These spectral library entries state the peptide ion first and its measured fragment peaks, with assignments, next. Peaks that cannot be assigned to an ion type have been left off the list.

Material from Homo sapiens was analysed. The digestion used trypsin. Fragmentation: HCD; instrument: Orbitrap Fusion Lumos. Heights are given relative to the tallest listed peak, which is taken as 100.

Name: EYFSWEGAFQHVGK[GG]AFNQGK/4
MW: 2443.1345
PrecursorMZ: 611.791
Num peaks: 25
159.0914 38 immonium W
204.1343 13 y2
246.1236 40 internal SW-CO
265.1181 43 a2
274.1190 29 internal SW
293.1137 14 b2
316.1284 13 internal WE
422.1737 16 b3-H2O
446.2350 17 y4
509.2027 12 b4-H2O
593.3021 24 y5
600.3174 15 y10++
655.8382 23 y11-NH3++
664.3440 41 y6
737.8818 26 y12++
773.4019 17 y13++
801.9124 100 y14++
857.4238 22 y15-H2O++
857.9277 27 y15-NH3++
866.4317 63 y15++
946.4787 14 y8-NH3
959.4779 16 y16++
963.4998 43 y8
1062.5620 20 y9
1199.6259 13 y10
How sure: 99%